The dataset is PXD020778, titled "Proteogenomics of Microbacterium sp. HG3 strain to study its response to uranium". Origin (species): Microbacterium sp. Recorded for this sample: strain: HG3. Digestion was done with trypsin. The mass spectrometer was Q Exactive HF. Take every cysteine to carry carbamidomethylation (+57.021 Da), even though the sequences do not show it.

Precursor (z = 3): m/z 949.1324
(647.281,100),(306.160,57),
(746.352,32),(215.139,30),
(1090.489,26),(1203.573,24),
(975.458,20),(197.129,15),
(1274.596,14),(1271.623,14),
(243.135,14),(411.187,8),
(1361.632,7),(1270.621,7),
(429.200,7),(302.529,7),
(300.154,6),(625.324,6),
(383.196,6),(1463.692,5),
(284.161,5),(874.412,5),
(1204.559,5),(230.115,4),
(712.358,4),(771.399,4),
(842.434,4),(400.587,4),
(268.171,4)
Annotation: 306.160 y2 +MR, 647.281 y5 +PED, 746.352 y6 +V, 874.412 y7 +Q, 975.458 y8 +T, 1090.489 y9 +D, 1203.573 y10 +L, 1274.596 y11 +A, 1361.632 y12 +S, 243.135 b2 +EI, 429.200 b4 +AD, 625.324 b6 +PV, 712.358 b7 +S, 1270.621 b13, 411.187 b4-18, 215.139 a2, 197.129 int(PV), 230.115 int(TQ), 284.161 int(PVS), 300.154 int(IAD), 383.196 int(ADPV)
Candidates, best first: {"EIADPVSTSIADALTSALDTQVPEDMR": "near certain"}
Calculated mass: 2844.3699 Da
Error: +1.9 ppm
Explained intensity: 89%
Cleavages seen: 14 of 26
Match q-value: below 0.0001